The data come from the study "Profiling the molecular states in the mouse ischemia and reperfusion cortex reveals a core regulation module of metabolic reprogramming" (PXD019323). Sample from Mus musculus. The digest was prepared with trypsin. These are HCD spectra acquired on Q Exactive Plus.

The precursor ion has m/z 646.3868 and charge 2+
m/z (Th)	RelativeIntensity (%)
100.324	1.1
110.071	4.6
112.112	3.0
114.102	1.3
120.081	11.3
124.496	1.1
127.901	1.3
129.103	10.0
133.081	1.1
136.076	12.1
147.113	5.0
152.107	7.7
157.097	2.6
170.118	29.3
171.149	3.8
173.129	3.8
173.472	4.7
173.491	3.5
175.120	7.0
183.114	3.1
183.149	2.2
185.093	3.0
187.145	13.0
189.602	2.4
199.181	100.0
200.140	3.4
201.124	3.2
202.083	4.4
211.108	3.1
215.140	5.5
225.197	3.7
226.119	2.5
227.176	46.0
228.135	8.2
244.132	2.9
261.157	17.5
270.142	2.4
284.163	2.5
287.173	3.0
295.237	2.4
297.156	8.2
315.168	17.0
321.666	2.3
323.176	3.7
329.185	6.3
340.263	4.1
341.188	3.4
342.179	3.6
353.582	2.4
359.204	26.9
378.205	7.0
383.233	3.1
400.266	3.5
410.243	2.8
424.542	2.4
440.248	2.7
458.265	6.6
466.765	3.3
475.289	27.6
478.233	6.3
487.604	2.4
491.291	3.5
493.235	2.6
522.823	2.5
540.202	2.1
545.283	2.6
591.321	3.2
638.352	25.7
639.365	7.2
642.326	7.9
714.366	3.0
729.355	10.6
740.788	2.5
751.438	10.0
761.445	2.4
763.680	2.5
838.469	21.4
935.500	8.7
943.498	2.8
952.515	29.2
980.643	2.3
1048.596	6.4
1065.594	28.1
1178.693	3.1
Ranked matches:
#1 LIINSLYK(hib)NK (fairly confident)
Theoretical neutral mass: 1290.7547 Da
Precursor mass error: +3.3 ppm
Cleavages seen: 9 of 9
Organism: Mus musculus
Neutral mass: 1290.759 Da
Marked peaks:
147.113	y1
261.157	y2
475.289	y3
638.352	y4
751.438	y5
838.469	y6
952.515	y7
1065.594	y8
1178.693	y9
227.176	b2
340.263	b3
129.103	y1-H2O
244.132	y2-NH3
458.265	y3-NH3
199.181	a2
173.129	internal SL-CO
183.114	internal SL-H2O
200.140	internal IN-CO
201.124	internal SL
202.083	internal NS
228.135	internal IN
297.156	internal INS-H2O
315.168	internal INS
329.185	internal K(hib)N
378.205	internal YK(hib)
478.233	internal NSLY
491.291	internal LYK(hib)
136.076	imm(Y)